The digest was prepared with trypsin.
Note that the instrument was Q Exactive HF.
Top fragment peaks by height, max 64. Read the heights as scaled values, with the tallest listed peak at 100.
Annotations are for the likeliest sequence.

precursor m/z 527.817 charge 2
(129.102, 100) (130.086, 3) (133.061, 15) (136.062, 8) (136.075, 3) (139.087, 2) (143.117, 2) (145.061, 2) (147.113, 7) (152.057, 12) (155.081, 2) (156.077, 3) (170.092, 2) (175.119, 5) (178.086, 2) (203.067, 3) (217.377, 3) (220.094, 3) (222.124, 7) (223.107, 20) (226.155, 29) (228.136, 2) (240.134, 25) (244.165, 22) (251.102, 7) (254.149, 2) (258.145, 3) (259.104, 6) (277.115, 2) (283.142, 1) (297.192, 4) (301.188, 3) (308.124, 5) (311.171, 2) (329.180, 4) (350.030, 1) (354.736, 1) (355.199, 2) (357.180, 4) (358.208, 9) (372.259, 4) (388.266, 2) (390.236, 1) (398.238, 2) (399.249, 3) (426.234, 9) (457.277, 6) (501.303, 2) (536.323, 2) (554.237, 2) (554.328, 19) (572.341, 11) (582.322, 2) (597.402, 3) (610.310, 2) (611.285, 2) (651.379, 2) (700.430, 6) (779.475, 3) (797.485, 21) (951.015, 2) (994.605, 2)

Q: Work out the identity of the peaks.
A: 147.113 -> y(1) +K | 244.165 -> y(2) +P | 372.259 -> y(3) +K | 226.155 -> b(2) +KP | 297.192 -> b(3) +A | 426.234 -> b(4) +E | 129.102 -> y(1)-H2O | 130.086 -> y(1)-NH3 | 398.238 -> a(4)

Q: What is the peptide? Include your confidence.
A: KPAEEKKPK 0.85; else other 0.15

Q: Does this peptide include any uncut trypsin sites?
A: Cleavage was missed after K6, for a total of 1.

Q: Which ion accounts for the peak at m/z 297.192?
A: m/z 297.192 is labelled b(3), which refers to the first 3 residues (KPA), charge 1+.

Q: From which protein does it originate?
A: NLI interacting factor-like phosphatase family protein (AnigIFM63604_004694, A0A254UCH7, Aspergillus niger), residues 243 to 251; the same sequence is also encoded elsewhere (other genes: 1).